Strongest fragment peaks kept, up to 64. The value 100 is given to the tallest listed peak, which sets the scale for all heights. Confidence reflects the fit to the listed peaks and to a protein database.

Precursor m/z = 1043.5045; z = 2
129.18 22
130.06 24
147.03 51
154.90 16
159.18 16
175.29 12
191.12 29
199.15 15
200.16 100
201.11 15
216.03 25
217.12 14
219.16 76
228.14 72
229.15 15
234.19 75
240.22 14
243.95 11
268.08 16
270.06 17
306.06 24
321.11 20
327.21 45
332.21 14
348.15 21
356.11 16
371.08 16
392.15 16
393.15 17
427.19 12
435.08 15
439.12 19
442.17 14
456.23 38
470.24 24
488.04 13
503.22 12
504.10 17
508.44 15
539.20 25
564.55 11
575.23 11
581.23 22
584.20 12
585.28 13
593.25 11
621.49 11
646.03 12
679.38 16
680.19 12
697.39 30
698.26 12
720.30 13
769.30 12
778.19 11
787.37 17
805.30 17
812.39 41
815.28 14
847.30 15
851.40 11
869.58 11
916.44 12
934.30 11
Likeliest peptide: NIVEKIDFDSVSSIM[+15.9949]ASSQ (prob. 0.99)
Modifications: oxidation on M15
Share of listed intensity explained: 43%
Bond coverage: 11 of 18
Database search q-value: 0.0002
Observed mass: 2084.994 Da
Fragment matches:
129.18 22 none
130.06 24 y1-NH3
147.03 51 y1
154.90 16 none
159.18 16 none
175.29 12 none
191.12 29 none
199.15 15 none
200.16 100 a2
201.11 15 none
216.03 25 none
217.12 14 none
219.16 76 none
228.14 72 b2
229.15 15 none
234.19 75 y2
240.22 14 none
243.95 11 none
268.08 16 none
270.06 17 none
306.06 24 none
321.11 20 y3
327.21 45 b3
332.21 14 none
348.15 21 none
356.11 16 none
371.08 16 none
392.15 16 y4
393.15 17 none
427.19 12 none
435.08 15 none
439.12 19 b4-NH3
442.17 14 none
456.23 38 b4
470.24 24 none
488.04 13 none
503.22 12 none
504.10 17 none
508.44 15 none
539.20 25 y5
564.55 11 none
575.23 11 none
581.23 22 none
584.20 12 b5
585.28 13 none
593.25 11 none
621.49 11 none
646.03 12 none
679.38 16 b6-H2O
680.19 12 none
697.39 30 b6
698.26 12 b6 M+1
720.30 13 none
769.30 12 none
778.19 11 none
787.37 17 none
805.30 17 none
812.39 41 b7
815.28 14 none
847.30 15 none
851.40 11 none
869.58 11 none
916.44 12 none
934.30 11 none

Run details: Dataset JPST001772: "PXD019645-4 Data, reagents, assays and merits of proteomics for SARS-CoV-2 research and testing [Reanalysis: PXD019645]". The digest was prepared with trypsin. Analysis was carried out on Orbitrap Fusion Lumos. The fragment scans are low resolution (about ±0.5 m/z).